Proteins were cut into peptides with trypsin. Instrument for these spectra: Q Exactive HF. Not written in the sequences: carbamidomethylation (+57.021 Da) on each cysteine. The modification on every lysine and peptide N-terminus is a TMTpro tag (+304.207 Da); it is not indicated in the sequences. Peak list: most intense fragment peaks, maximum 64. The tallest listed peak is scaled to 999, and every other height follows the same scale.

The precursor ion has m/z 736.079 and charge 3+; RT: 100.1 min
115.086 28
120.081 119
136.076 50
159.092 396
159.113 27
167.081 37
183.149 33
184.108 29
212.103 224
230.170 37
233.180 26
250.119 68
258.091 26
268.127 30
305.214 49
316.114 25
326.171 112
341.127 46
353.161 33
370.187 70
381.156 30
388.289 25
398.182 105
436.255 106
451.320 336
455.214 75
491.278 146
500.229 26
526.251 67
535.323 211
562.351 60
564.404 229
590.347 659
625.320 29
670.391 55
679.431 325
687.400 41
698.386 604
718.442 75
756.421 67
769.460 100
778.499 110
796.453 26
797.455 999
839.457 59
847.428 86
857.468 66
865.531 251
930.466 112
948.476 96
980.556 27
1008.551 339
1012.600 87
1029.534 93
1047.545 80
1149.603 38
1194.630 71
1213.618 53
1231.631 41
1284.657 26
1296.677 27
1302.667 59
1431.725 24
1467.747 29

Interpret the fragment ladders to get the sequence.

The uncharged mass of the precursor at m/z 736.079 (3+) is 2205.215 Da.

y ladder, read from the C-terminal end, beginning with water plus a proton (19.018):
y1 451.320: +432.302 = K(+304.21)
y2 564.404: +113.084 = L/I
y3 679.431: +115.027 = D
y4 778.499: +99.068 = V
y5 865.531: +87.032 = S
y6 1012.600: +147.069 = F
Last y ion to MH+: 1193.62 = a stretch of undetermined residues

b fragments, read from the N-terminus, starting with one proton (1.007):
b1 436.255: +435.248 = M with the terminal +304.21
b2 535.323: +99.068 = V
b3 698.386: +163.063 = Y
b4 797.455: +99.069 = V
b6 1008.551: +211.096 = a gap that could be N + P
b7 1194.630: +186.079 = W

Sequence with mass gaps: MVYV<gap 211.096>WFSVDLK. Leu and Ile weigh the same, so both are written L.

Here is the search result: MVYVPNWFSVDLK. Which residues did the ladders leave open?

211.096 = PN (calculated 211.096)
The peptide's calculated mass is 2205.215 Da.

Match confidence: confident, 99%
What each peak is:
120.081	immonium F
136.076	immonium Y
159.092	immonium W
184.108	PN-CO internal
212.103	PN internal
305.214	intact tag
398.182	PNW internal
436.255	b1
451.320	y1
535.323	b2
564.404	y2
670.391	a3
679.431	y3
698.386	b3
769.460	a4
778.499	y4
797.455	b4
865.531	y5
980.556	a6
1008.551	b6
1012.600	y6
1194.630	b7